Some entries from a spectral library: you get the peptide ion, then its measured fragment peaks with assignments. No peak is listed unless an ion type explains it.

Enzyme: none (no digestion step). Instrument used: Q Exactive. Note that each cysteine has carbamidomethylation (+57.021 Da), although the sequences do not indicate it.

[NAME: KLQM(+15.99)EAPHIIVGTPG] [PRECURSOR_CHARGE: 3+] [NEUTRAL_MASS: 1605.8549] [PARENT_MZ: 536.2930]
mz	Relative intensity	annotation
476.240	100.00	b8++
173.092	93.46	y2
532.782	49.37	b9++
589.324	17.05	b10++
951.473	15.25	b8
717.361	14.34	b6
814.414	9.94	b7
638.856	6.17	b11++
207.124	5.95	int PH-CO
235.119	5.09	int PH
667.368	3.79	b12++
155.082	3.56	y2-H2O
646.324	3.20	b5
199.108	3.14	int TP
750.416	3.07	b7-CH4SO
887.477	2.72	b8-CH4SO
467.728	2.71	b8-NH3++
359.184	2.58	b6++
313.150	2.55	y4-H2O
560.355	2.37	int PHIIV
$$$$
Probability: 99%

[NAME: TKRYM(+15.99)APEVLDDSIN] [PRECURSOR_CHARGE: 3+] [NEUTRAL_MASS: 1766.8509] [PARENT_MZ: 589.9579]
mz	Relative intensity	annotation
546.780	100.00	b9++
497.245	61.08	b8++
718.348	59.77	b12++
227.103	58.30	int PE
1092.553	52.05	b9
993.484	49.63	b8
603.322	47.00	b10++
761.865	46.46	b13++
660.835	45.75	b11++
326.171	39.38	int PEV
767.387	38.60	b6
752.859	37.38	b13-H2O++
229.118	28.91	y2-NH3
929.484	20.12	b8-CH4SO
298.141	19.21	int APE
1504.717	19.14	b13-H2O
1205.635	18.97	b10
696.356	17.77	b5
199.108	17.42	int PE-CO
203.066	17.36	int DS
1028.551	17.09	b9-CH4SO
344.145	16.87	int LDD
201.123	15.84	int SI
1064.554	14.78	a9
669.305	13.62	int PEVLDD
173.129	13.17	int SI-CO
$$$$
Probability: 99%

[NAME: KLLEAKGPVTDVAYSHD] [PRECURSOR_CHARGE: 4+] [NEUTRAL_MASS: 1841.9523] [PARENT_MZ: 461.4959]
mz	Relative intensity	annotation
271.104	100.00	y2
592.237	85.79	y5
358.136	77.69	y3
576.835	70.61	b11++
521.200	67.82	y4
225.098	45.48	int SH
169.134	31.98	b3-H2O++
555.351	19.92	b5
253.094	19.75	y2-H2O
468.798	17.03	b9++
207.113	16.67	int AY-CO
155.082	16.65	int GP
459.200	15.21	int AYSH
235.108	15.01	int AY
217.082	14.97	int TD
355.271	14.64	b3
419.264	13.78	b8++
340.126	13.33	y3-H2O
683.449	13.24	b6
227.176	13.23	int LL
484.315	13.07	b4
567.832	8.23	b11-H2O++
$$$$
Probability: 99%

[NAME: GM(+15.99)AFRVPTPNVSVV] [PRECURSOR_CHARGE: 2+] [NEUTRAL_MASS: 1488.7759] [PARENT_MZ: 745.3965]
mz	Relative intensity	annotation
212.103	100.00	b3-CH4SO
876.438	86.13	b8
678.340	54.74	b6
812.443	45.80	y8
311.171	40.55	int PNV
544.272	38.33	b10++
1255.634	37.40	b12-H2O
1087.526	35.79	b10
159.113	29.13	int VS-CO
628.317	20.90	b12-H2O++
187.108	19.76	int VS
650.345	19.58	a6
858.424	19.35	b8-H2O
579.272	18.75	b5
398.204	18.46	int PNVS
205.064	17.47	b2
593.805	15.60	b11++
217.154	15.10	y2
199.108	14.87	int PT
637.323	14.78	b12++
509.272	14.23	int PTPNV
$$$$
Probability: 99%